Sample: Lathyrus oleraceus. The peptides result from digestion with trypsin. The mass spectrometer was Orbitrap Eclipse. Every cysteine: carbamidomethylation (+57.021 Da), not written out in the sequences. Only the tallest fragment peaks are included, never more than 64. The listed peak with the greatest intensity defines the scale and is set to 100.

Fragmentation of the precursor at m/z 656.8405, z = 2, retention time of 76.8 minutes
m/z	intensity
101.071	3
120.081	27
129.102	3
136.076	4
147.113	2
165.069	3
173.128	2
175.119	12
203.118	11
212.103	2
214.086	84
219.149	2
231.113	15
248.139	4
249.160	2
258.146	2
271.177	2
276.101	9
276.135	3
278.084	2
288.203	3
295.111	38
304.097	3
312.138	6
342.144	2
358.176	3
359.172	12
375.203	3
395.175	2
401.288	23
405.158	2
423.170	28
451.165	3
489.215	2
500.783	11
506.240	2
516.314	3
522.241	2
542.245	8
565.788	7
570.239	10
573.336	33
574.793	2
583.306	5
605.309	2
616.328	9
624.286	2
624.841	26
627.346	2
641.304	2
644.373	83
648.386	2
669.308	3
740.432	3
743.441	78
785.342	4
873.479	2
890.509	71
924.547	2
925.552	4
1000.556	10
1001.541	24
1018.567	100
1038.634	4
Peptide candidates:
  FM(ox)QFVAGDLIR - 99%
Formula: C60H93N15O16S | Precursor error: +1.4 ppm | Matched intensity: 79% | Source protein: (S)-ureidoglycine aminohydrolase cupin domain-containing protein (KIW84_064325, A0A9D4W9W9) | Taxon: Pisum sativum | Measured neutral mass: 1311.666 Da | Order not fixed by the main ion series: none
Fragment assignments:
175.119	y1
288.203	y2
401.288	y3
516.314	y4
573.336	y5
644.373	y6
743.441	y7
890.509	y8
1018.567	y9
583.306	y10++
295.111	b2
423.170	b3
570.239	b4
669.308	b5
271.177	y2-NH3
627.346	y6-NH3
873.479	y8-NH3
1000.556	y9-H2O
1001.541	y9-NH3
500.783	y9-H2O++
574.793	y10-NH3++
231.113	b2-CH4SO
359.172	b3-CH4SO
405.158	b3-H2O
506.240	b4-CH4SO
605.309	b5-CH4SO
395.175	a3
542.245	a4
624.841	precursor-CH4SO++
248.139	internal QF-CO
276.101	internal M(ox)Q
276.135	internal QF
375.203	internal QFV
522.241	internal M(ox)QFV
101.071	immonium Q
120.081	immonium F